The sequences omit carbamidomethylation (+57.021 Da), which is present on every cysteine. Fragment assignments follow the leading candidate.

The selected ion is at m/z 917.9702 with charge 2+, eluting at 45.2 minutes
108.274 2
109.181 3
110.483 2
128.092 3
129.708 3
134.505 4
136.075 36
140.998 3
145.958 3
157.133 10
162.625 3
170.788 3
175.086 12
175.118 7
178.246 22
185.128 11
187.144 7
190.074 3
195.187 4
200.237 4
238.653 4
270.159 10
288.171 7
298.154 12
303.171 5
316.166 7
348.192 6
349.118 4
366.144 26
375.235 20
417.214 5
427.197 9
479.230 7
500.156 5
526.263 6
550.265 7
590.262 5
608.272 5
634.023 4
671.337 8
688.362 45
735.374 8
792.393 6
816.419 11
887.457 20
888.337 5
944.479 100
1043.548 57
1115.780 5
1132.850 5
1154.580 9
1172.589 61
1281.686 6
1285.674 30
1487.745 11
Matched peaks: 175.118 (y1) | 375.235 (y3) | 688.362 (y6) | 816.419 (y7) | 887.457 (y8) | 944.479 (y9) | 1043.548 (y10) | 1172.589 (y11) | 1285.674 (y12) | 1487.745 (y13) | 185.128 (b2) | 348.192 (b3) | 550.265 (b4) | 792.393 (b6) | 671.337 (y6-NH3) | 1154.580 (y11-H2O) | 735.374 (y13-H2O^2) | 157.133 (a2) | 288.171 (internal W[Oxidation]L-CO) | 316.166 (internal W[Oxidation]L) | 366.144 (internal YW[Oxidation]) | 479.230 (internal LYW[Oxidation]) | 608.272 (internal YW[Oxidation]LE) | 136.075 (immonium Y)
Best match: ALYW[Oxidation]LEVGAQPTDTVR (high)
PTMs: oxidation on W4 | Molecular formula: C83H127N21O26 | Theoretical neutral mass: 1833.9261 Da | Precursor mass error: -0.1 ppm | Measured neutral mass: 1833.926 Da | Residues whose order the peaks leave open: A1-L2, P11-D13, T14-V15

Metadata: The analysed material came from Prevotella intermedia ATCC 25611 = DSM 20706. Recorded for this sample: strain: ATCC 25611. Digestion of the proteins employed trypsin. Data were collected on Orbitrap Fusion Lumos.